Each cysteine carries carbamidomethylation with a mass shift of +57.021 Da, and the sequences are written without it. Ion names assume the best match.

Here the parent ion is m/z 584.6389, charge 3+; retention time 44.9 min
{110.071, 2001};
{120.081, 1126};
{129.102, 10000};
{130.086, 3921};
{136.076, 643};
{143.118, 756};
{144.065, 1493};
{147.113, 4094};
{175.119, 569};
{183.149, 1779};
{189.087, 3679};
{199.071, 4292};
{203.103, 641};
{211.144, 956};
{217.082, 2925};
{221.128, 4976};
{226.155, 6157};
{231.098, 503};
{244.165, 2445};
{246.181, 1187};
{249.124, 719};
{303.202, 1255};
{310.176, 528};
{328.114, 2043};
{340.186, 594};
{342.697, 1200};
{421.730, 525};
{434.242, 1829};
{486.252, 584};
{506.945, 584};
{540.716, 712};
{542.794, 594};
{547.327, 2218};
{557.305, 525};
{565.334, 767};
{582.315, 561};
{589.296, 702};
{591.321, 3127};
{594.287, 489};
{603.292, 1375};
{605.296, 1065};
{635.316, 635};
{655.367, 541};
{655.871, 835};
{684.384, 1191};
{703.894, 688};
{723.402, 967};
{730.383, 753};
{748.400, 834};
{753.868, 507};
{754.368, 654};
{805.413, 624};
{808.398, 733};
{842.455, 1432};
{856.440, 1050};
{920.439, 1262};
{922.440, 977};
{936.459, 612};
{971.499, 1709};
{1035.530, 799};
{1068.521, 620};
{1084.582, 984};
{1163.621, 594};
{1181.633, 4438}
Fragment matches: 147.113 is y1 +K, 246.181 is y2 +V, 303.202 is y3 +G, 434.242 is y4 +M, 547.327 is y5 +L, 684.384 is y6 +H, 342.697 is y6^2+, 842.455 is y8 +GT, 421.730 is y8^2+, 971.499 is y9 +E, 486.252 is y9^2+, 1084.582 is y10 +L, 542.794 is y10^2+, 1181.633 is y11 +P, 591.321 is y11^2+, 655.367 is y12^2+ +K, 703.894 is y13^2+ +P, 217.082 is b2 +DT, 1068.521 is b10, 603.292 is b11^2+ +H, 753.868 is b14^2+ +LMG, 129.102 is y1-18, 130.086 is y1-17, 1163.621 is y11-18, 582.315 is y11-18^2+, 199.071 is b2-18, 328.114 is b3-18, 594.287 is b11-18^2+, 189.087 is a2, 183.149 is internal PL-28, 203.103 is internal TE-28, 211.144 is internal PL, 226.155 is internal PK, 231.098 is internal TE, 340.186 is internal PLE, 565.334 is internal PKPLE, 635.316 is internal PLEGTH, 110.071 is immonium H, 655.871 is y12^2+ isotope, 754.368 is b14^2+ isotope
Candidate: DTEPKPLEGTHLMGVK
Assignment confidence: 99%
Mods: none | Intensity explained: 74% | Backbone bonds with an ion: 13 of 15 | Taxon: Homo sapiens | Observed mass: 1750.895 Da | Residues the ladder does not order: D1-T2, G9-T10

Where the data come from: The sample was sourced from Homo sapiens. The sample: clinical group: histologically normal; time: adult; material: testis; extract: basic reversed-phase peptide fractionation; method: basic reversed-phase fractionation, LTQ Orbitrap Elite; fraction: 06. Digest: trypsin. Method used for fragmentation: HCD.